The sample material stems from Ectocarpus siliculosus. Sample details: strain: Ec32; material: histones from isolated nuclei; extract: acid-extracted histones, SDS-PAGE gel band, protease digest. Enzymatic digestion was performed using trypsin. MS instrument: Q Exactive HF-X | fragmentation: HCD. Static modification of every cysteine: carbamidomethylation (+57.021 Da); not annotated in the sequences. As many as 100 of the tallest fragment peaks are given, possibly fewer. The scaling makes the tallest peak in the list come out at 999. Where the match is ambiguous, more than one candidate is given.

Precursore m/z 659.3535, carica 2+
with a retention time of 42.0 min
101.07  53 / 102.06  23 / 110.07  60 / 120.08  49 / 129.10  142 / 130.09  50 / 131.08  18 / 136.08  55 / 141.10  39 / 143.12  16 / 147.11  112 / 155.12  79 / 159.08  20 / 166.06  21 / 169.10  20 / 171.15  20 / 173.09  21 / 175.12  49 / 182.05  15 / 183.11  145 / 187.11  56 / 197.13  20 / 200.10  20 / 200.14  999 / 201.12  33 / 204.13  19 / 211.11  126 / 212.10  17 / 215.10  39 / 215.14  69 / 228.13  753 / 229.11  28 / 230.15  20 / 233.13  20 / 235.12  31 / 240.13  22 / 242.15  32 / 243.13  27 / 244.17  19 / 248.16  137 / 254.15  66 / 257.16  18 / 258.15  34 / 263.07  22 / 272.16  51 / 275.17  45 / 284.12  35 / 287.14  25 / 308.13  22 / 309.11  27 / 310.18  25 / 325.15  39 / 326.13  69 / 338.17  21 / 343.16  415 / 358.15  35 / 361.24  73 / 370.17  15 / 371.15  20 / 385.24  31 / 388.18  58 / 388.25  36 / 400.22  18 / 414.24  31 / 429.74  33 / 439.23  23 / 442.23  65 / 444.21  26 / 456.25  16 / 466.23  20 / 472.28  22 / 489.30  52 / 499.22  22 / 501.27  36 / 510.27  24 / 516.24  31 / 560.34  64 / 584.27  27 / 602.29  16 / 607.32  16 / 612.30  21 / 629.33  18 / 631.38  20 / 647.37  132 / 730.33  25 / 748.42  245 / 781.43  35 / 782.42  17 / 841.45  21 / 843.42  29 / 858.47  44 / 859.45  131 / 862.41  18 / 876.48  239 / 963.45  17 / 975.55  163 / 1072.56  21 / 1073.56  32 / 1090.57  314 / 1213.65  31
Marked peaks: 101.07 [immonium Q], 129.10 [y(1)-H2O], 130.09 [y(1)-NH3], 131.08 [internal-SA-CO], 147.11 [y(1)], 159.08 [internal-SA], 187.11 [internal-DV-CO], 197.13 [internal-IT-H2O], 200.10 [internal-AQ], 200.14 [a(2)], 211.11 [b(2)-NH3], 215.10 [internal-DV], 215.14 [internal-IT], 228.13 [b(2)], 230.15 [y(2)-H2O], 242.15 [internal-QI], 248.16 [y(2)], 287.14 [internal-SAQ], 325.15 [b(3)-H2O], 326.13 [b(3)-NH3], 343.16 [b(3)], 361.24 [y(3)], 388.18 [internal-QTSA], 400.22 [internal-SAQI], 414.24 [a(4)], 429.74 [y(8)-H2O^2], 442.23 [b(4)], 444.21 [internal-DVQT], 456.25 [internal-LDVQ], 489.30 [y(4)], 560.34 [y(5)], 647.37 [y(6)], 748.42 [y(7)], 858.47 [y(8)-H2O], 859.45 [y(8)-NH3], 876.48 [y(8)], 975.55 [y(9)], 1072.56 [y(10)-H2O], 1090.57 [y(10)]
ID: NLDVQTSAQITK, probability 0.99
PTMs: none; Molecular formula: C55H96N16O21; Theoretical neutral mass: 1316.6936 Da; Mass error: -0.9 ppm; Source protein: Glucose-methanol-choline oxidoreductase N-terminal domain-containing protein (Esi_0003_0214, D7FW40); Location: 266-277; Taxon: Ectocarpus siliculosus; Order not fixed by the main ion series: N1-L2